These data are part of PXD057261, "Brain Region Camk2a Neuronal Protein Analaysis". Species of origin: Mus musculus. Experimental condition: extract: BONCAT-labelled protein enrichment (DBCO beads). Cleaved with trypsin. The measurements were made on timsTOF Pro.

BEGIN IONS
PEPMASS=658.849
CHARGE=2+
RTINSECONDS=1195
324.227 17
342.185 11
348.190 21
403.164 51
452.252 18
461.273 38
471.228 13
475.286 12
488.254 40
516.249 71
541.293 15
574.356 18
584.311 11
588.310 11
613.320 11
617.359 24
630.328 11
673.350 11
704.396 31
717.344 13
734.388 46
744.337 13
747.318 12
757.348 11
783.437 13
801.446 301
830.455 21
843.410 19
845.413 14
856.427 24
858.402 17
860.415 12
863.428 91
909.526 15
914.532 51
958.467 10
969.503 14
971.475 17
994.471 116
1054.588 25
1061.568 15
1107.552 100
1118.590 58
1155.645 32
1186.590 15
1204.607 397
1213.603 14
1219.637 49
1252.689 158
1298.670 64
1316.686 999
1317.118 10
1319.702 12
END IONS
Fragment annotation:
- y4, 348.19
- y5 +L, 461.27
- y7 +GV, 617.36
- y8 +S, 704.40
- y9 +P, 801.45
- y10 +L, 914.53
- y11 +M(ox), 1061.57
- y12 +G, 1118.59
- y13 +T, 1219.64
- b4, 403.16
- b5 +L, 516.25
- b8 +PSG, 757.35
- b9 +V, 856.43
- b10 +L, 969.50
- y9-H2O, 783.44
- y12-CH4SO, 1054.59
- y13-CH4SO, 1155.65
- b5-CH4SO, 452.25
- a5, 488.25
- prec, 1316.69
Peptide candidates: {"PTGM(ox)LPSGVLSGGK": "99%"}
Modifications: oxidation on M4
Monoisotopic mass: 1315.6806 Da
Share of listed intensity explained: 59%
Cleavages seen: 10 of 13
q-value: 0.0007
Protein match: Protein phosphatase 3 catalytic subunit alpha (Ppp3ca, P63328)
Protein's organism: Mus musculus